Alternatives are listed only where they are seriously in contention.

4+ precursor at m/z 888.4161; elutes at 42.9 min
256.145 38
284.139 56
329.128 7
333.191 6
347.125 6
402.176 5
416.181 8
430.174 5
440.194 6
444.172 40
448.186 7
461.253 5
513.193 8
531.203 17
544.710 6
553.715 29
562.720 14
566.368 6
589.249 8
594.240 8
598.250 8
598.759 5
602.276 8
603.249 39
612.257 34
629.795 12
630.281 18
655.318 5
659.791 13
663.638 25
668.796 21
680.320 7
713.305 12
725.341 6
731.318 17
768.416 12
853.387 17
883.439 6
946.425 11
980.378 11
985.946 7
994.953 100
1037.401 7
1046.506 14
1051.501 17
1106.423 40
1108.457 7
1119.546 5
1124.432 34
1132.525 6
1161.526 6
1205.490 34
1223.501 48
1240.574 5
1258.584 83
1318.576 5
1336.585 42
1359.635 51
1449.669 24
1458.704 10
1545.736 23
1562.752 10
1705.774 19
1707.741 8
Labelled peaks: 994.953 y16(2+), 1258.584 y10, 284.139 int. PW, 1359.635 y11, 1223.501 b11, 1336.585 b12, 444.172 int. PWC(+57.02), 1106.423 b10-H2O, 603.249 b11-H2O(2+), 256.145 int. PW-CO, 612.257 b11(2+), 1124.432 b10, 1205.490 b11-H2O, 553.715 b10-H2O(2+), 663.638 y16(3+), 1449.669 b13, 1545.736 y13, 668.796 b12(2+), 1705.774 y14, 731.318 int. PWC(+57.02)SVT, 1051.501 y17(2+), 853.387 y14(2+), 531.203 int. PWC(+57.02)S, 562.720 b10(2+), 1046.506 y8, 659.791 b12-H2O(2+), 768.416 y6, 629.795 y10(2+), 946.425 y15(2+), 980.378 b8, 1562.752 b14, 1458.704 y12, 680.320 y11(2+), 985.946 y16-H2O(2+), 1037.401 b9, 448.186 int. C(+57.02)SVT, 725.341 b13(2+), 883.439 y7, 333.191 y2, 1161.526 y9, 402.176 b3, 461.253 y4, 1240.574 y10-H2O, 1318.576 b12-H2O
Peptide matches:
  TYHTC(+57.02)TTDGSVLLIPWC(+57.02)SVTPDYDLH(+57.02)GAWK: 70%
Neutral mass: 3549.635 Da

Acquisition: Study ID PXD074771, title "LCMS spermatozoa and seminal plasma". The sample under study is from Equus caballus. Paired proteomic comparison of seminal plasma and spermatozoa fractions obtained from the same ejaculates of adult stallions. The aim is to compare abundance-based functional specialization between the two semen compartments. Experimental condition: material: seminal plasma. The digesting enzyme was trypsin. Which instrument and fragmentation? Q Exactive HF and HCD.